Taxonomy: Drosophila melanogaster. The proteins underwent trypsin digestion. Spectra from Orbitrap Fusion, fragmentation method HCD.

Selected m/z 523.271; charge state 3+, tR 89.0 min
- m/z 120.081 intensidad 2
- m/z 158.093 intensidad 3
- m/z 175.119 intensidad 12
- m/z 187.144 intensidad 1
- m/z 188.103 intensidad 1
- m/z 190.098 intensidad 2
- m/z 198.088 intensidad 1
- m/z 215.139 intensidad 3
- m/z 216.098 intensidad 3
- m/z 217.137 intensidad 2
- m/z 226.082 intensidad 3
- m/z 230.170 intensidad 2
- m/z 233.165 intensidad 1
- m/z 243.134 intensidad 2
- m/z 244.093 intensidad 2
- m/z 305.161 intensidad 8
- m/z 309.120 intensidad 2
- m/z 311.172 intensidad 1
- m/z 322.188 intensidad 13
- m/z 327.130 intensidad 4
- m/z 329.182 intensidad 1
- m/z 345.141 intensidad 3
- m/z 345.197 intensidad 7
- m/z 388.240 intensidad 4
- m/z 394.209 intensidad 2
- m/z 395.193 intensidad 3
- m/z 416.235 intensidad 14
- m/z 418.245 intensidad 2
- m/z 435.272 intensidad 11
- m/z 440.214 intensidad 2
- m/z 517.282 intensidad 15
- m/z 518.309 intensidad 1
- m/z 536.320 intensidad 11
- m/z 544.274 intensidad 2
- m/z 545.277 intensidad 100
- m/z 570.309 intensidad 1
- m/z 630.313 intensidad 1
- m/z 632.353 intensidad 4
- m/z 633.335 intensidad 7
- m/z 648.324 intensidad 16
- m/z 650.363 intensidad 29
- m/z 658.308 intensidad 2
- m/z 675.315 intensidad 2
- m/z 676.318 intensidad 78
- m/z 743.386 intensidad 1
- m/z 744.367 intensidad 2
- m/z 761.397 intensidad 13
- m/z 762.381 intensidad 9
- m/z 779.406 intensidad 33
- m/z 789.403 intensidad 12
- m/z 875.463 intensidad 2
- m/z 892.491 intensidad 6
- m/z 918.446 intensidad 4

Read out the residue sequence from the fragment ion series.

Precursor neutral mass is 1566.791 Da (m/z 523.271, charge state 3+).

For the y series, read from the C-terminus and start from water plus a proton (19.018):
y1 175.119: +156.101 = R
y2 322.188: +147.069 = F
y3 435.272: +113.084 = L/I
y4 536.320: +101.048 = T
y5 650.363: +114.043 = N
y6 779.406: +129.043 = E
y7 892.491: +113.085 = L/I
Step from the last y ion to MH+: 675.31 = an unread stretch

Beginning at a proton (1.007), read the b ions from the N-terminus:
b1 345.197: +344.190 = D with the terminal +229.16
b2 416.235: +71.038 = A
b3 545.277: +129.042 = E
b4 676.318: +131.041 = M
b5 789.403: +113.085 = L/I
b6 918.446: +129.043 = E

matched_peptide = [+229.1629]-DAEMIENTLFR; calculated_mass = 1566.791 Da. These steps cannot tell L from I.

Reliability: 99%
Peak assignments: F immonium (120.08), y1-NH3 (158.09), y1 (175.12), internal TL-CO (187.14), internal NT-CO (188.10), internal NT-H2O (198.09), internal TL (215.14), internal NT (216.10), internal EN-H2O (226.08), cleaved tag (230.17), internal IE (243.13), internal EN (244.09), y2-NH3 (305.16), internal NTL-H2O (311.17), y2 (322.19), internal ENT-H2O (327.13), internal NTL (329.18), internal ENT (345.14), b1 (345.20), a2 (388.24), b2 (416.24), y3-NH3 (418.25), y3 (435.27), a3 (517.28), y4-H2O (518.31), y4 (536.32), b3 (545.28), y5-H2O (632.35), y5-NH3 (633.34), a4 (648.32), y5 (650.36), b4-H2O (658.31), b4 (676.32), y6-H2O (761.40), y6-NH3 (762.38), y6 (779.41), b5 (789.40), y7-NH3 (875.46), y7 (892.49), b6 (918.45)